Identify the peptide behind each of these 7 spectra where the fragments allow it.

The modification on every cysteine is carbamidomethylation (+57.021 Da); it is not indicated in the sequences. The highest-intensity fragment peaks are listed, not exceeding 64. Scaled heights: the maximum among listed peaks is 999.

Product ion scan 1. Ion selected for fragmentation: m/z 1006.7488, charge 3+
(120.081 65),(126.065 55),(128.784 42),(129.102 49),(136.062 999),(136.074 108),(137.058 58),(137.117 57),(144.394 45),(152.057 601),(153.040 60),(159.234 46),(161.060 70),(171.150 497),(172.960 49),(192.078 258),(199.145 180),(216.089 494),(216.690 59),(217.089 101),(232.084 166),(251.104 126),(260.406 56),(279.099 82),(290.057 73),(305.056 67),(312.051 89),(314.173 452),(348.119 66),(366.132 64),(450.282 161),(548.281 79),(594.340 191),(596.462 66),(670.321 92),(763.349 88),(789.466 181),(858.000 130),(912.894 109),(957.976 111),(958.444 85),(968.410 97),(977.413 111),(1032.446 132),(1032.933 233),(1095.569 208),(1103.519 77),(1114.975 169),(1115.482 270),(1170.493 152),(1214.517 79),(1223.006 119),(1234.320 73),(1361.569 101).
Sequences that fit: no confident match
Precursor neutral mass: 3017.225 Da

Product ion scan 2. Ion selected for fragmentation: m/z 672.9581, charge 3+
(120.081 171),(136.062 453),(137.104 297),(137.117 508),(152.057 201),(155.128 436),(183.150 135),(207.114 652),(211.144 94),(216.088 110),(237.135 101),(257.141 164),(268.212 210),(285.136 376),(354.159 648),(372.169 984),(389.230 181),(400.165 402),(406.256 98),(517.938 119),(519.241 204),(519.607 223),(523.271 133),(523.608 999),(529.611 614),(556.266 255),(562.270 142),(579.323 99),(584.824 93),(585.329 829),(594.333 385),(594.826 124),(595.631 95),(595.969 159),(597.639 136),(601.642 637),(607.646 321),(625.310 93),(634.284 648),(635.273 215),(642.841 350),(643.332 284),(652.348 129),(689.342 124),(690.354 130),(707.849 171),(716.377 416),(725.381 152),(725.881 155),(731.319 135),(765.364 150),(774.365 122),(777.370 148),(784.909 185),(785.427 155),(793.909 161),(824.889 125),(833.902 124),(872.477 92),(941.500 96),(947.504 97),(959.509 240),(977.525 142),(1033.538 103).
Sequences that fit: unassigned
Precursor neutral mass: 2015.852 Da

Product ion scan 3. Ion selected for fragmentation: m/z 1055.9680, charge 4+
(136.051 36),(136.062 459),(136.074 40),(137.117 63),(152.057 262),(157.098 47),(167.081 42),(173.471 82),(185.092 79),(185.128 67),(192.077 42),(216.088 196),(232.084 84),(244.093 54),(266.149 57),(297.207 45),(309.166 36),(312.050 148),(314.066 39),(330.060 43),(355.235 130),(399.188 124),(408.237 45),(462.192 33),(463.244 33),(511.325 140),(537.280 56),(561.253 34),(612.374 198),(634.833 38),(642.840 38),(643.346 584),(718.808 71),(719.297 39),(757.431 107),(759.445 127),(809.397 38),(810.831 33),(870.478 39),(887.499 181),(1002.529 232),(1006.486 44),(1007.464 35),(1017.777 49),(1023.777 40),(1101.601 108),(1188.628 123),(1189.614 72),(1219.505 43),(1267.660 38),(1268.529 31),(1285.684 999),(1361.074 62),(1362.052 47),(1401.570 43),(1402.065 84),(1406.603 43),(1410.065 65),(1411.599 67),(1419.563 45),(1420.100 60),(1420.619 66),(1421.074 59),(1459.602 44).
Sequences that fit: no confident match
Precursor neutral mass: 4219.843 Da

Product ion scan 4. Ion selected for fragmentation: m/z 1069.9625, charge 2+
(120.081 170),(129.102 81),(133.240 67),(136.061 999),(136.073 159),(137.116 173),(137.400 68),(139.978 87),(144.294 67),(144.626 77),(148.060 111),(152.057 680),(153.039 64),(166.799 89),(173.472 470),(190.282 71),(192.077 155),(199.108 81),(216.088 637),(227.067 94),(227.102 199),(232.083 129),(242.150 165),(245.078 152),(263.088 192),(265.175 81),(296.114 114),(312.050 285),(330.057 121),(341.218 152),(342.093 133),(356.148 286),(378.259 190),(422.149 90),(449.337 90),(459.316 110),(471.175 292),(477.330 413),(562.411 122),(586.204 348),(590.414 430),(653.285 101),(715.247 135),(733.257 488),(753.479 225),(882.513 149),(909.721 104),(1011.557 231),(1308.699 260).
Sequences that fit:
#1 K[Label:13C(6)15N(2)]QLVIYEEIS[Phospho]DPEEDDE, very strong, 99%
Monoisotopic mass: 2137.9072 Da
Precursor neutral mass: 2137.910 Da
Annotation:
* 136.073 = Y immonium
* 148.060 = y1
* 245.078 = y2-H2O
* 263.088 = y2
* 265.175 = b2
* 341.218 = internal QLV
* 356.148 = internal PEE
* 378.259 = b3
* 422.149 = internal YEE
* 449.337 = a4
* 459.316 = b4-H2O
* 471.175 = internal DPEE
* 477.330 = b4
* 562.411 = a5
* 586.204 = internal PEEDD
* 590.414 = b5
* 715.247 = y6-H2O
* 733.257 = y6
* 753.479 = b6
* 882.513 = b7
* 1011.557 = b8
* 1308.699 = b11-H3PO4

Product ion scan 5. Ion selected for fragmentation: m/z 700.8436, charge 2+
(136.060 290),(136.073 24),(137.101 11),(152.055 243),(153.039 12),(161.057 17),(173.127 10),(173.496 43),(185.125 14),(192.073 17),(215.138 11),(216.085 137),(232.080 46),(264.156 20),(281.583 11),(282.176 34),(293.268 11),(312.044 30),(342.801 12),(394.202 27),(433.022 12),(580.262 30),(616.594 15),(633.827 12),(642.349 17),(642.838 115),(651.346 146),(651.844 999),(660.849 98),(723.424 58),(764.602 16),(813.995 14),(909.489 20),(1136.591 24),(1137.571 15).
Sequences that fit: none found
Precursor neutral mass: 1399.673 Da

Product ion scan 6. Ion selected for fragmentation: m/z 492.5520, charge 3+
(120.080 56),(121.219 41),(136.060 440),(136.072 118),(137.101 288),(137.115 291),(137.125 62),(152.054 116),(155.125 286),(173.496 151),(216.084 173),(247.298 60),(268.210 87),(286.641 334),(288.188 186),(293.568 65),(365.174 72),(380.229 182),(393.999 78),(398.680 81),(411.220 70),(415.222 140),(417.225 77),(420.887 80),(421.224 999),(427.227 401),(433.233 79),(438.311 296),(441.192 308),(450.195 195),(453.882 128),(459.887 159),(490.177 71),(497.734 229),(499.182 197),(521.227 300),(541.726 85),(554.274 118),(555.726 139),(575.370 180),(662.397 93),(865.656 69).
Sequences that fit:
#1 S[Phospho]R[Label:13C(6)15N(4)]ESS[Phospho]PSHGLLK[Label:13C(6)15N(2)], moderate, 70%
#2 S[Phospho]R[Label:13C(6)15N(4)]ES[Phospho]SPSHGLLK[Label:13C(6)15N(2)], very weak, 20%
#3 SR[Label:13C(6)15N(4)]ES[Phospho]S[Phospho]PSHGLLK[Label:13C(6)15N(2)], very weak, 10%
Precursor neutral mass: 1474.634 Da
Annotation (best match):
* 137.115 = y1-H2O
* 155.125 = y1
* 268.210 = y2
* 288.188 = y5^2
* 365.174 = b3-H3PO4
* 380.229 = y7^2
* 438.311 = y4
* 459.887 = p-H3PO4^3
* 499.182 = b9-H3PO4^2
* 555.726 = b10-H3PO4^2
* 575.370 = y5
* 662.397 = y6

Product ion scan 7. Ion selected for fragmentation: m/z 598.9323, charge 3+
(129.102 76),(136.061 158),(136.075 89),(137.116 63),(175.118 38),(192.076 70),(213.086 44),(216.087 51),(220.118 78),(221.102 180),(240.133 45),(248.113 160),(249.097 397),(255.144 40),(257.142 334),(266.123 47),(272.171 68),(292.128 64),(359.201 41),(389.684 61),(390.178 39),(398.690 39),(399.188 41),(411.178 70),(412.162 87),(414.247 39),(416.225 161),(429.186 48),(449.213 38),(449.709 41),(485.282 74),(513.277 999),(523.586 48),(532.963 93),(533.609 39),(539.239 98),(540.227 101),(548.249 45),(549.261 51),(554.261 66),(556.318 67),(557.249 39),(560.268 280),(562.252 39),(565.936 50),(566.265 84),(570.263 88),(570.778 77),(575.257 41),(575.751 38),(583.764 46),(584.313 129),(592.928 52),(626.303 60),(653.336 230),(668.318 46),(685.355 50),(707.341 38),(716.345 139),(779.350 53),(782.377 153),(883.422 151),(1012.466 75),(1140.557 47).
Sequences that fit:
#1 QHYQKETES[Phospho]APGSPR, strong, 95%
Monoisotopic mass: 1793.7734 Da
Precursor neutral mass: 1793.775 Da
Annotation:
* 136.075 = Y immonium
* 175.118 = y1
* 248.113 = b2-H2O
* 249.097 = b2-NH3
* 255.144 = y2-NH3
* 257.142 = y5^2
* 266.123 = b2
* 272.171 = y2
* 292.128 = internal YQ
* 359.201 = y3
* 398.690 = b6-H2O^2
* 411.178 = b3-H2O
* 412.162 = b3-NH3
* 416.225 = y4
* 429.186 = b3
* 449.213 = b7-H2O^2
* 449.709 = b7-NH3^2
* 513.277 = y5
* 539.239 = b4-H2O
* 549.261 = internal YQKE
* 557.249 = b4
* 584.313 = y6
* 592.928 = p-H2O^3
* 653.336 = y7-H3PO4
* 668.318 = b5-NH3
* 716.345 = y13-H3PO4^2
* 782.377 = y8-H3PO4
* 883.422 = y9-H3PO4
* 1012.466 = y10-H3PO4
* 1140.557 = y11-H3PO4

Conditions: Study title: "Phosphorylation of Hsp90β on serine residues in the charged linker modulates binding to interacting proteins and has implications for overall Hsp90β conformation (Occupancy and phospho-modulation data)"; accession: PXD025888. Organism: Homo sapiens. Analysis was carried out on Orbitrap Fusion.